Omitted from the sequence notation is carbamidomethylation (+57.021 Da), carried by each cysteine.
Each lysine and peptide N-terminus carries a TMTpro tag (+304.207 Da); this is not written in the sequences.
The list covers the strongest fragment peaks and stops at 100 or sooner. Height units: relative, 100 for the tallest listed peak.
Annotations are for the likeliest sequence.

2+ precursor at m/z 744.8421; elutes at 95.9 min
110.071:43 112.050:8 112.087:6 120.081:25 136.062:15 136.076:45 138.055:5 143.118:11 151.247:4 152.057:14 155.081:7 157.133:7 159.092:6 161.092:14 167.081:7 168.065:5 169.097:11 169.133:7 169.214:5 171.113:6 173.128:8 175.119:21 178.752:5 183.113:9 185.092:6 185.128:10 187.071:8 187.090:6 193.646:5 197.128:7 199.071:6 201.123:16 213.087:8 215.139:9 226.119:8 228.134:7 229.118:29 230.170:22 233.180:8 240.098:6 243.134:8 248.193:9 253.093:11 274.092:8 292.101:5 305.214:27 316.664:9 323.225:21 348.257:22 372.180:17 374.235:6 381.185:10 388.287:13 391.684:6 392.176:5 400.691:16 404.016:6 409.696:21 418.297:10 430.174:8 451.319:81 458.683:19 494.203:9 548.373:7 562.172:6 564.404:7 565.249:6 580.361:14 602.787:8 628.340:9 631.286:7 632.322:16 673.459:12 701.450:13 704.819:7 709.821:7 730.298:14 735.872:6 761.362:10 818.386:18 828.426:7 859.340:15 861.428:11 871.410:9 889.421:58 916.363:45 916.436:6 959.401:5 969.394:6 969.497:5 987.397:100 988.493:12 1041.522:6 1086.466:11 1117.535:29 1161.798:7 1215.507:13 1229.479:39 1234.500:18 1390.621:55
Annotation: 161.092 -> y2 +AA, 730.298 -> b3 +S[+79.9663]EE, 859.340 -> b4 +E, 916.363 -> b5 +G, 987.397 -> b6 +A, 1086.466 -> b7 +V, 1215.507 -> b8 +E, 632.322 -> b3-H3PO4, 761.362 -> b4-H3PO4, 818.386 -> b5-H3PO4, 889.421 -> b6-H3PO4, 969.394 -> b6-H2O, 988.493 -> b7-H3PO4, 1117.535 -> b8-H3PO4, 959.401 -> a6, 228.134 -> int GAV, 305.214 -> whole tag
Call: S[+79.9663]EEEGAVELAA
Match confidence: 0.99
Molecular formula: C53[13C]7H99N12[15N]2O27P | Precursor error: -1.4 ppm | Bond coverage: 7 of 10 | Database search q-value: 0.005 | Cleavage: one end was not made by the enzyme | Order not fixed by the main ion series: S1-E3

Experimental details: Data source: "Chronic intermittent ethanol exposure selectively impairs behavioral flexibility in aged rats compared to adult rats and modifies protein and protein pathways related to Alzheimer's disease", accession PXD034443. The sample was prepared from Rattus norvegicus. The protease used was trypsin. Spectra from Q Exactive HF.